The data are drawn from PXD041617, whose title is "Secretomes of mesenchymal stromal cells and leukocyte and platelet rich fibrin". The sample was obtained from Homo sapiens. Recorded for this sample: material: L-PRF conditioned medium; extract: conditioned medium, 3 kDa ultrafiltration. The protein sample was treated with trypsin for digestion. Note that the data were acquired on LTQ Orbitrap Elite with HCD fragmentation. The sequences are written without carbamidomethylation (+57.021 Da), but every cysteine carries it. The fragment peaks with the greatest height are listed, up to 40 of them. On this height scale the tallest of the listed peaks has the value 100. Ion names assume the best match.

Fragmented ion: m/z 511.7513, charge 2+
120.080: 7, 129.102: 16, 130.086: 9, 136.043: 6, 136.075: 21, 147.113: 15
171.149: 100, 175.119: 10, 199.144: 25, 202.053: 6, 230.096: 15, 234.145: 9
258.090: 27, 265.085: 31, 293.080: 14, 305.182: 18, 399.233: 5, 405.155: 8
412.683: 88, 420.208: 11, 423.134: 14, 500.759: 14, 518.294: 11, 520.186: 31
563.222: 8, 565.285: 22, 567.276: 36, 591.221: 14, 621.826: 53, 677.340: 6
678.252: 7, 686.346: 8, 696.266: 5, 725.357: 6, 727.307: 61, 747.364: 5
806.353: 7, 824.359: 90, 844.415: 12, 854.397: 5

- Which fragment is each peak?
  147.113  y1
234.145  y2
305.182  y3
420.208  y4
567.276  y5
727.307  y6
824.359  y7
412.683  y7++
199.144  b2
129.102  y1-H2O
130.086  y1-NH3
806.353  y7-H2O
171.149  a2
230.096  PC-CO internal
258.090  PC internal
405.155  PCF internal
423.134  CFD internal
520.186  PCFD internal
591.221  PCFDA internal
678.252  PCFDAS internal
120.080  immonium F

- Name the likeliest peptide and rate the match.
  - VVPCFDASK 0.99

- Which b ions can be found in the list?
  b2.

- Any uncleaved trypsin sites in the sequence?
  No missed sites.

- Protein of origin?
  Filamin-A (FLNA, P21333), residues 1154 to 1162.

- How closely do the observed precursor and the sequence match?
  The deviation from the calculated m/z of 511.7524 is -2.2 ppm.